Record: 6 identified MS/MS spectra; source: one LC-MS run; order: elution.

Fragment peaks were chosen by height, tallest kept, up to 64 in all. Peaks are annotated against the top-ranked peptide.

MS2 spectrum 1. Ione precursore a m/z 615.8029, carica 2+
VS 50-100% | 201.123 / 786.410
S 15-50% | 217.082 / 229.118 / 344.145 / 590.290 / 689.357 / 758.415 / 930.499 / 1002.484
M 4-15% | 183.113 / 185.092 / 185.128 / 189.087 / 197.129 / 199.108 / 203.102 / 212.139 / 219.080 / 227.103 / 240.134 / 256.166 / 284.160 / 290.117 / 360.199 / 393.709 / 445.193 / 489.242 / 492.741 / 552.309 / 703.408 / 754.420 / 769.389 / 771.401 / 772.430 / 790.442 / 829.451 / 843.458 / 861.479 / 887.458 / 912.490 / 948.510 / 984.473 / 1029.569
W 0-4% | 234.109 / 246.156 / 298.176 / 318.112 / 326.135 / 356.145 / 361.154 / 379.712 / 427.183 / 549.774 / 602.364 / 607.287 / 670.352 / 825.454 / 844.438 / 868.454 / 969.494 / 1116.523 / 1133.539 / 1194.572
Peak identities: y2+ +AR 246.156 | y3+ +N 360.199 | y4+ +E 489.242 | y5+ +T 590.290 | y6+ +V 689.357 | y7+ +P 786.410 | y7++ 393.709 | y8+ +T 887.458 | y9+ +D 1002.484 | b2+ +DL 229.118 | b3+ +D 344.145 | b4+ +T 445.193 | y7-NH3+ 769.389 | y9-H2O+ 984.473 | y9-H2O++ 492.741 | y10-NH3++ 549.774 | b3-H2O+ 326.135 | b4-H2O+ 427.183 | a2+ 201.123 | parent-NH3++ 607.287 | int. DT-CO 189.087 | int. PV 197.129 | int. TP 199.108 | int. DT 217.082 | int. TPV 298.176
Putative peptide: DLDTPVTENAR
Probability: 0.99
Other contenders: none close

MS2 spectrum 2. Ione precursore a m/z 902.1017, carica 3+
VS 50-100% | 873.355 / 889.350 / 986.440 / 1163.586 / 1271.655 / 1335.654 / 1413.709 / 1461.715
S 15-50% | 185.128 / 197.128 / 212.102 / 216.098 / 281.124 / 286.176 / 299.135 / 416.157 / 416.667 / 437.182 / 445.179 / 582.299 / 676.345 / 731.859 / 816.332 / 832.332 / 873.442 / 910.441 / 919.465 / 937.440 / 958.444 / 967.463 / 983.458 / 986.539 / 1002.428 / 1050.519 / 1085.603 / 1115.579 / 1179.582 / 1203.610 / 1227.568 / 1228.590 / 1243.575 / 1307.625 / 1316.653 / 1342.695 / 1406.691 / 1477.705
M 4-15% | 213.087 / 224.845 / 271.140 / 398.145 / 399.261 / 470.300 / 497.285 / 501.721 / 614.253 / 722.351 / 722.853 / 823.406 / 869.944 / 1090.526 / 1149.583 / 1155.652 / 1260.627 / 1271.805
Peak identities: y5+ 676.345 | y6+ +F 823.406 | y7+ +S 910.441 | y8+ +G 967.463 | y10+ +PV 1163.586 | y10++ 582.299 | y12+ +GS 1307.625 | y14+ +PG 1461.715 | b3+ +HYD 416.157 | b5+ +PT 614.253 | b7+ +M[Oxidation]A 832.332 | b7++ 416.667 | b8+ +G 889.350 | b8++ 445.179 | b9+ +I 1002.428 | b9++ 501.721 | b12+ +VAA 1243.575 | y14-H2O++ 722.351 | y14-NH3++ 722.853 | b3-H2O+ 398.145 | b12-CH4SO+ 1179.582 | b16-CH4SO+ 1477.705 | int. PGG 212.102 | int. PGGS 299.135
Putative peptide: HYDPTM[Oxidation]AGIVAAPGGSPVGSFQMIER
Probability: 0.90
Other contenders: none close
Another precursor seems to contribute: TALLAGEVIDTSVM[Oxidation]NVR/2 at m/z 902.98, with b3+ 286.176 | b4+ 399.261 | b5+ 470.300 | y8+ 937.440 | y9+ 1050.519 | y12+ 1335.654 | y13+ 1406.691

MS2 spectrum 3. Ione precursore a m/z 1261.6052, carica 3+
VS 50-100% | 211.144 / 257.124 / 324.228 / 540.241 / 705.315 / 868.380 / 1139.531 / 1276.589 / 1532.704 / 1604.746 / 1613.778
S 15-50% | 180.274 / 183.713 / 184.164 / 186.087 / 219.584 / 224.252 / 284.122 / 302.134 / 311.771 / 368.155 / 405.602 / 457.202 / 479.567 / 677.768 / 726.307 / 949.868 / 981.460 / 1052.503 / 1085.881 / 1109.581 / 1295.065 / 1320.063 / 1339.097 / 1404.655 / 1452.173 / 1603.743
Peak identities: y7+ 705.315 | y8+ +Y 868.380 | y9+ +L 981.460 | y10+ +A 1052.503 | y11+ +S 1139.531 | y12+ +H 1276.589 | y13+ +Q 1404.655 | y14+ +Q 1532.704 | y15+ +A 1603.743 | y26++ 1295.065 | b5+ 457.202 | b4-H2O+ 368.155 | b6-H2O+ 540.241 | int. GQ 186.087 | int. PL 211.144 | int. QQ 257.124 | int. TEA-H2O 284.122 | int. TEA 302.134 | int. PLI 324.228
Putative peptide: EAGQATPLILISAGGGDDEAAELAQQHSALYGTEAGDR
Probability: 0.90
Other contenders: none close

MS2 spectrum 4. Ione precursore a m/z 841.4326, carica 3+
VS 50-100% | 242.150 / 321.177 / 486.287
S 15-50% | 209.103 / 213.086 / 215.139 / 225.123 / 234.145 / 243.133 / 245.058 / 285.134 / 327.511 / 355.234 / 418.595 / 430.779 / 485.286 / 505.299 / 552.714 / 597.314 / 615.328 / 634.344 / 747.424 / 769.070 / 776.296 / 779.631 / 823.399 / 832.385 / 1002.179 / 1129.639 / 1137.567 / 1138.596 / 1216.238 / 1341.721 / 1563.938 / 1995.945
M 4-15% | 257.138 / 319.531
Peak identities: y2+ +SK 234.145 | y3+ +S 321.177 | y5+ +AI 505.299 | y6+ +E 634.344 | y7+ +L 747.424 | y10+ +YDL 1138.596 | b2+ +LQ 242.150 | b3+ +L 355.234 | b2-NH3+ 225.123
Putative peptide: LQLQAHFSDKSEYDLLEAISSK
Probability: 0.90
Other contenders: none close

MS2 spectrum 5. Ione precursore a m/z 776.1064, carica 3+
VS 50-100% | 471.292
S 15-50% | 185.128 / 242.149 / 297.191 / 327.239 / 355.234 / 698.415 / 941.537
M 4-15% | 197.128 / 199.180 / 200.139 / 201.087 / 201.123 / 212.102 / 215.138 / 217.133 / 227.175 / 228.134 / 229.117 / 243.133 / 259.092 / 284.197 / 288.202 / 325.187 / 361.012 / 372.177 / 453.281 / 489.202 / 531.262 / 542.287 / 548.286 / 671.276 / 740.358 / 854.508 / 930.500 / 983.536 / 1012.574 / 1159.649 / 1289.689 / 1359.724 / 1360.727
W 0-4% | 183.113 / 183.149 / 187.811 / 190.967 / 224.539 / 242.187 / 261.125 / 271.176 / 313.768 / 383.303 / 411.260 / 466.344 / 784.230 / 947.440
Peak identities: y5+ 471.292 | y7+ +NI 698.415 | y9+ +GV 854.508 | y10+ +S 941.537 | y11+ +A 1012.574 | y12+ +F 1159.649 | y14+ +AE 1359.724 | b2+ +AL 185.128 | b3+ +G 242.149 | b4+ +L 355.234 | y2-H2O+ 242.187 | a4+ 327.239 | int. LI-CO 199.180 | int. KA 200.139 | int. AE 201.087 | int. PGG 212.102 | int. IE-CO 215.138 | int. LI 227.175 | int. NI 228.134 | int. IE 243.133 | int. EE 259.092 | int. LGL 284.197 | int. NIP 325.187 | int. IEE 372.177 | y14+ M+1 1360.727
Putative peptide: ALGLIEELKAEFASGVNIPGGLK
Probability: 0.90
Other contenders: none close

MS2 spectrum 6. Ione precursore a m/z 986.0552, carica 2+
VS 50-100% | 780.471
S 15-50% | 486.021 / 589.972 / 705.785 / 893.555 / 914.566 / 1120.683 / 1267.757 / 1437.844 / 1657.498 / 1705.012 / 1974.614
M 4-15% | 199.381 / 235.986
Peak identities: y7+ 780.471 | y8+ +L 893.555 | y10+ +NL 1120.683 | y11+ +F 1267.757 | y13+ +GL 1437.844
Putative peptide: GLDFTGLFNLLPAPLNIR
Probability: 0.90
Other contenders: none close

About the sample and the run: Organism: Chlorobaculum tepidum TLS. Sample conditions: material: whole cell lysate; time: 20 hours post incubation. Enzyme: trypsin. Fragmentation used: HCD.